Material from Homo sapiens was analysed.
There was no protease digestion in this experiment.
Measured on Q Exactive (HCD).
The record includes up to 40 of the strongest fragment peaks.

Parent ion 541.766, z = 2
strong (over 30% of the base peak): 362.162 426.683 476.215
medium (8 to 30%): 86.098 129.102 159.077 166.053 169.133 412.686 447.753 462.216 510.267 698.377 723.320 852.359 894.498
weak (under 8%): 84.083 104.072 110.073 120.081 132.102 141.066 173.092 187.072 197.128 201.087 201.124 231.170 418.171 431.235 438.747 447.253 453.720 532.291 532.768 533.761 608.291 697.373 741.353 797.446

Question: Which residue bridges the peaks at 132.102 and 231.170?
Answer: The match is valine (V): gap 99.068, residue mass 99.068.

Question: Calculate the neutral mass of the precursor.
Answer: The calculation (m/z − 1.00728) × 2 returns 1081.517 Da.

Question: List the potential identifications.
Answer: AERNHDEVL
ID confidence: 0.99

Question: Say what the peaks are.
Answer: {"imm(L/I)": 86.10, "imm(H)": 110.07, "y1": 132.10, "a2": 173.09, "b2": 201.09, "y2": 231.17, "b6^2+": 362.16, "b7-NH3^2+": 418.17, "b7^2+": 426.68, "b8^2+": 476.22, "b5": 608.29, "b6": 723.32, "b7": 852.36}

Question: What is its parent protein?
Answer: Ankyrin repeat and SOCS box protein 2 (ASB2, Q96Q27), residues 377 to 385.

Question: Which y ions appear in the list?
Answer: y1 and y2.